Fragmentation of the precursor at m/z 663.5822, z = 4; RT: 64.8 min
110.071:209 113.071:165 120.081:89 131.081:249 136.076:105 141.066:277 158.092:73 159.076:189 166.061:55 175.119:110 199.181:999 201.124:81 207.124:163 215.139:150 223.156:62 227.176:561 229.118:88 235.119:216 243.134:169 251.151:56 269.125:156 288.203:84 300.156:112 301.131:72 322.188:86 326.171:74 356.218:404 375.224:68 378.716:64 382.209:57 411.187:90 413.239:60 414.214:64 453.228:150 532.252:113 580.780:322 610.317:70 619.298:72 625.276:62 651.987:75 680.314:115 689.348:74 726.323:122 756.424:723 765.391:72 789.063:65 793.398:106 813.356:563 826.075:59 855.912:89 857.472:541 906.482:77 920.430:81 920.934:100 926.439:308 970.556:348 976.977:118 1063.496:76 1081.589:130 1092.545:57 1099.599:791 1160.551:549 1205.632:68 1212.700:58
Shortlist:
1) GTQADLLIEHYHIPHISTGDMFR	0.99
Mods: none
Elemental formula: C118H179N33O35S
Precursor error: +1.3 ppm
Explained intensity: 40%
Bonds covered: 16 of 22
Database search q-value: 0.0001
Protein match: Adenylate kinase (adk, A0A857DFS7)
Position in protein: 14-36
Taxon: Dehalobacter restrictus
Measured neutral mass: 2650.300 Da
Peak labels: y7 813.356; y10 1160.551; y10^2 580.780; y8 926.439; b2-18 141.066; a2 131.081; imm H 110.071; b2 159.076; b3-18 269.125; y3 453.228; y6 726.323; y16^2 976.977; y9^2 532.252; internal ADL 300.156; y1 175.119; imm Y 136.076; y15^2 13C 920.934; y14^2 855.912; imm F 120.081; y2 322.188; y15^2 920.430; y9 1063.496; y17^3 689.348; y1-17 158.092; y19^3 765.391; y20^3 789.063; internal YHI 414.214; y5 625.276; internal ADLL 413.239
Probable co-eluting peptide: IIEITPNGIIDK (2+), giving b2 227.176; b3 356.218; y3 375.224; y7 756.424; y8 857.472; y9 970.556; y10 1099.599

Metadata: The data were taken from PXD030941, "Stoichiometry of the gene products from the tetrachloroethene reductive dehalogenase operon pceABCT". The material is from Dehalobacter restrictus. The protease here was trypsin. Recorded with HCD fragmentation (instrument: Orbitrap Exploris 480).